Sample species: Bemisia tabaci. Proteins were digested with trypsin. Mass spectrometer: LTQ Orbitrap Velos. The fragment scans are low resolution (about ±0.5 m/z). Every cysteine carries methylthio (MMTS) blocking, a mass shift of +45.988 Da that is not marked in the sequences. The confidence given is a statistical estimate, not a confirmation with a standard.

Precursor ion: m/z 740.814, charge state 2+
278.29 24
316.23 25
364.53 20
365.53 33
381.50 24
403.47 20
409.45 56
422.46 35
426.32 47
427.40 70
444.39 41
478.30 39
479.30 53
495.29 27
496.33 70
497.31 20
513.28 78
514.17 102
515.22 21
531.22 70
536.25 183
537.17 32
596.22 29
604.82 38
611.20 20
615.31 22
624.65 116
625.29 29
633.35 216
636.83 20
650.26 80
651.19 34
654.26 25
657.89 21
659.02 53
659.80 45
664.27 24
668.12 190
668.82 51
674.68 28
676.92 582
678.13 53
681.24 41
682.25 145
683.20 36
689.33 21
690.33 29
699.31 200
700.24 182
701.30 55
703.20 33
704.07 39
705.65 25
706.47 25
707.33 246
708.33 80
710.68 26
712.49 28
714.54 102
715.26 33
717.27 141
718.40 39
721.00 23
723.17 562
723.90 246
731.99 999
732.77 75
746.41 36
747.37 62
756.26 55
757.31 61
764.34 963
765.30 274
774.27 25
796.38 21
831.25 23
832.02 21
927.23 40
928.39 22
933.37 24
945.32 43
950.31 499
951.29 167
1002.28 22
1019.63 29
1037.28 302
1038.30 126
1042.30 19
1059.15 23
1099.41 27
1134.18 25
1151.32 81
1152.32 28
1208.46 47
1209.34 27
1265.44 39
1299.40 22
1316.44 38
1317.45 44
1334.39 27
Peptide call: GASGGNSWGGNGGGSMK
Probability: 99%
Lower-ranked matches: none found
Modified residues: none | Intensity explained: 64% | Measured neutral mass: 1479.613 Da | Residues whose order the peaks leave open: G1-A2, G13-K17
Peak identities: precursor-18^2+ (731.99), y9 (764.34), y15^2+ (676.92), y10 (950.31), y11 (1037.28), y9 isotope (765.30), y8 (707.33), y14^2+ (633.35), b8-18 (699.31), y6 (536.25), y10 isotope (951.29), b8 (717.27), y11 isotope (1038.30), b7-17 (514.17), y12 (1151.32), y7 (650.26), y8 isotope (708.33), b7 (531.22), b9-17 (757.31), b9-18 (756.26), y5 (479.30), y13 (1208.46), b16-17 (1317.45), b11 (945.32), b8 isotope (718.40), y14 (1265.44), b16-18 (1316.44), y7 isotope (651.19), y6 isotope (537.17), y12 isotope (1152.32), y13 isotope (1209.34), b14-17 (1099.41), b9 (774.27), y10-17 (933.37), b10 (831.25), b12 (1002.28), b7-17 isotope (515.22), b13-17 (1042.30)